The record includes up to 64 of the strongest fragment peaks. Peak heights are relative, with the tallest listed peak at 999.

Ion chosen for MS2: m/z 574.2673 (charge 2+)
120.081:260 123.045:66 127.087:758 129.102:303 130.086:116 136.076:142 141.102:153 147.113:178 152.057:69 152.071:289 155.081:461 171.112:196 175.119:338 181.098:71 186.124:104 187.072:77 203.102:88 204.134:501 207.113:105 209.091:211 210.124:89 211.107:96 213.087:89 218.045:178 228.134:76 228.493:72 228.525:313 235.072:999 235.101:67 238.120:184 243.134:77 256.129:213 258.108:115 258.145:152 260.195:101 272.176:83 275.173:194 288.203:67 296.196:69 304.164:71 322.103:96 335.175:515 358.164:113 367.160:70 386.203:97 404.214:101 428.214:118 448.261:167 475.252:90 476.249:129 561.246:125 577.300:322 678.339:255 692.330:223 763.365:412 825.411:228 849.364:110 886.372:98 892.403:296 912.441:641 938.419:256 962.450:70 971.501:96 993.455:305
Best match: GPTEADELM(cam)K
Posterior probability: 70%
Ion assignments: a2 = 127.09; y1-H2O = 129.10; y1-NH3 = 130.09; y1 = 147.11; b2 = 155.08; a3 = 228.13; b3-H2O = 238.12; b3 = 256.13; y2 = 335.18; b4-H2O = 367.16; y3 = 448.26; y4 = 577.30; y5 = 692.33; y6 = 763.37; y7 = 892.40; y8 = 993.46

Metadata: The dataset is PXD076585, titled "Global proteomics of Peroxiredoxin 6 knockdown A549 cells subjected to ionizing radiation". The material is from Homo sapiens. The study asks which proteome changes make Peroxiredoxin 6 (PRDX6) knockdown A549 lung cancer cells more sensitive to ionizing-radiation-induced cell death. Cells were given PRDX6 knockdown, 4 Gy ionizing radiation, or both, and profiled by global proteomics. The sample: strain: A549; material: cells. Digestion was done with trypsin. How were the spectra acquired? On Orbitrap Exploris 480, using HCD.